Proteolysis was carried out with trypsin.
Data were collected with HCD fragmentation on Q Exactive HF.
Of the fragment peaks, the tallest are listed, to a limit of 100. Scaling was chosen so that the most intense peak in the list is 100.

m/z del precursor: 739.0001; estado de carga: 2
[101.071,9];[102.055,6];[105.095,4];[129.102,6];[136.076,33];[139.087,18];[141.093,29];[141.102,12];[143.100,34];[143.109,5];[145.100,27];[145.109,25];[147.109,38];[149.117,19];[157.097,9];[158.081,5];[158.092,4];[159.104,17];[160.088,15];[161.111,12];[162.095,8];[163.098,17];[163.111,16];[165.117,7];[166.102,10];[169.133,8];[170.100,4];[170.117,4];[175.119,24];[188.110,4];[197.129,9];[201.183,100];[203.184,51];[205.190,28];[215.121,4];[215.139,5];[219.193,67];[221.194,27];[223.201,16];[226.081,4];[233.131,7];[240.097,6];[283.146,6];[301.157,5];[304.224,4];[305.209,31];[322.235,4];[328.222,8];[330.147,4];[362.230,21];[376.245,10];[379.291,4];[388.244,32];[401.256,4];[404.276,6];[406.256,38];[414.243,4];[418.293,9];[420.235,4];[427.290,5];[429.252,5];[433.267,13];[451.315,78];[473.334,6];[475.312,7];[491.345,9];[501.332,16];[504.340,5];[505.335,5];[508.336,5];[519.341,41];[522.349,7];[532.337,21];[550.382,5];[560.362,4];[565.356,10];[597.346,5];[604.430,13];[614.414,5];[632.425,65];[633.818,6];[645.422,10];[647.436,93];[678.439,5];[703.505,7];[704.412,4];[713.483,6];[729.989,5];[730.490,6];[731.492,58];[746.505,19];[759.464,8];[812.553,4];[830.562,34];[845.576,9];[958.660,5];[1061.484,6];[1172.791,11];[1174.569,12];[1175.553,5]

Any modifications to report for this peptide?
Yes, record an iTRAQ 8-plex tag on the N-terminus and an iTRAQ 8-plex tag on K8.

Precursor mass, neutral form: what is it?
1475.986 Da, the result of (m/z minus 1.00728) times 2.

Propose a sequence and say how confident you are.
(itraq8)-TLLVVPVK(itraq8) - high, 99%

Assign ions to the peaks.
305.209 whole tag; 406.256 b1; 451.315 y1; 491.345 a2; 501.332 b2-H2O; 519.341 b2; 550.382 y2; 604.430 a3; 614.414 b3-H2O; 632.425 b3; 647.436 y3; 713.483 b4-H2O; 729.989 precursor-H2O²⁺; 730.490 precursor-NH3²⁺; 731.492 b4; 746.505 y4; 812.553 b5-H2O; 830.562 b5; 845.576 y5; 958.660 y6

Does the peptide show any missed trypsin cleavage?
There are none.

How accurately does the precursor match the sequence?
m/z calculated: 739.0023. Resulting error: -3.0 ppm.